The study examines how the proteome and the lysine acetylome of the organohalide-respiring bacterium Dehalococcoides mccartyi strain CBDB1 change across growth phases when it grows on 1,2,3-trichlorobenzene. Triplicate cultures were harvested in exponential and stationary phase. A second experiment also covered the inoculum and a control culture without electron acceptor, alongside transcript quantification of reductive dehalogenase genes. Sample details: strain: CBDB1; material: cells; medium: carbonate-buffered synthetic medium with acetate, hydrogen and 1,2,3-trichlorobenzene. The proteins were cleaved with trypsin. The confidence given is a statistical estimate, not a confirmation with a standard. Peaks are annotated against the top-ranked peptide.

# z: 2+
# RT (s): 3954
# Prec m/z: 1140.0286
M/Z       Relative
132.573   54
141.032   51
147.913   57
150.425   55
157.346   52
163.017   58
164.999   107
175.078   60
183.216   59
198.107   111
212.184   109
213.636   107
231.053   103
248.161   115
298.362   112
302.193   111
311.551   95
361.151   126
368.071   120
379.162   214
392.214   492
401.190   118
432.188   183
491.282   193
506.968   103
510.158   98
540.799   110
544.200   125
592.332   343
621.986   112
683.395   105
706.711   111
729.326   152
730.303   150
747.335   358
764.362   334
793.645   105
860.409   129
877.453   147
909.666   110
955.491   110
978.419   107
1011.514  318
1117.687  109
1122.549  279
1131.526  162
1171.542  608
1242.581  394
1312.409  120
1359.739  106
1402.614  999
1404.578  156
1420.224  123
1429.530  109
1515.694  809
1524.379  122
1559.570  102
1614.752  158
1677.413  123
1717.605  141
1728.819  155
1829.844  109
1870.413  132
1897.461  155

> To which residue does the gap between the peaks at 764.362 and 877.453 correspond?
Difference 113.091, in line with leucine or isoleucine (L/I) (residue mass 113.084).

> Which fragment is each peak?
248.161,y2
392.214,y4
491.282,y5
592.332,y6
1011.514,y10
1171.542,y11
1242.581,y12
1402.614,y13
1515.694,y14
1614.752,y15
1728.819,y16
1829.844,y17
379.162,b3
764.362,b7
877.453,b8
361.151,b3-18
432.188,b4-18
747.335,b7-17
860.409,b8-17
1131.526,p-17^2

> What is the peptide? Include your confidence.
- YNTATNVIC[Carbamidomethyl]AC[Carbamidomethyl]GNTFTVGSTK (confident)